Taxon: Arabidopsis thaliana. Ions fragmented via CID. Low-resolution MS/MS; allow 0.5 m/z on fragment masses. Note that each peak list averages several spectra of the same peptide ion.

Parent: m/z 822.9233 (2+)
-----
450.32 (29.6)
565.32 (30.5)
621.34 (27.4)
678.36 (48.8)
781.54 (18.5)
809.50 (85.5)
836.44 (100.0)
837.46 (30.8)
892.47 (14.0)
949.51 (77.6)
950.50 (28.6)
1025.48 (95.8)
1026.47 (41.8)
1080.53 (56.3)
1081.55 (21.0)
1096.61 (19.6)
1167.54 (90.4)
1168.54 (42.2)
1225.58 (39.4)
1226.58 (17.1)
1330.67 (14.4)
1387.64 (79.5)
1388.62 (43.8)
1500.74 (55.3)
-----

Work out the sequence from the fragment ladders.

Neutral precursor mass: 1643.832 Da, from m/z 822.9233 at charge 2+.

In the y series, reading runs from the C-terminus and begins at water plus a proton (19.018):
y(n) 836.44: +817.42 = an open gap
y(n) 949.51: +113.07 = L/I
y(n) 1080.53: +131.02 = M
y(n) 1167.54: +87.01 = S
y(n) 1330.67: +163.13 = Y
y(n) 1387.64: +56.97 = G
Difference between MH+ and the last y ion: 257.20 = L/I with the terminal +144.10

b series | from N-terminus | start H+ (1.007):
b(n) 565.32: +564.31 = an open gap
b(n) 809.50: +244.18 = a mass that would fit D + E, or F + P, or L/I + M, or M(+15.99) + P
b(n) 1025.48: +215.98 = a mass that would fit C + L/I, or D + T, or E + S
b(n) 1096.61: +71.13 = A
b(n) 1225.58: +128.97 = E
Remainder from the last b ion to MH+ minus water: 401.25 = a mass that would fit E + K(+144.10)

Result: (+144.10)-LGYSML(215.98 Da)AE(401.25 Da), incomplete where a mass is shown. L is written for L/I.

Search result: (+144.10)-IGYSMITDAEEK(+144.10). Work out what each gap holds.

215.98 Da is TD, whose residues add up to 216.075.
401.25 Da is EK(+144.10), whose residues add up to 401.240.
Total: 1643.832 Da calculated, 1643.832 Da from the precursor.

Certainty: high
Fragment ions:
- 450.32: a3
- 565.32: b4
- 678.36: b5-H2O
- 781.54: a6
- 809.50: b6
- 836.44: y6
- 837.46: y6 isotope
- 892.47: b7-H2O
- 949.51: y7
- 950.50: y7 isotope
- 1025.48: b8
- 1026.47: b8 isotope
- 1080.53: y8
- 1081.55: y8 isotope
- 1096.61: b9
- 1167.54: y9
- 1168.54: y9 isotope
- 1225.58: b10
- 1226.58: b10 isotope
- 1330.67: y10
- 1387.64: y11
- 1388.62: y11 isotope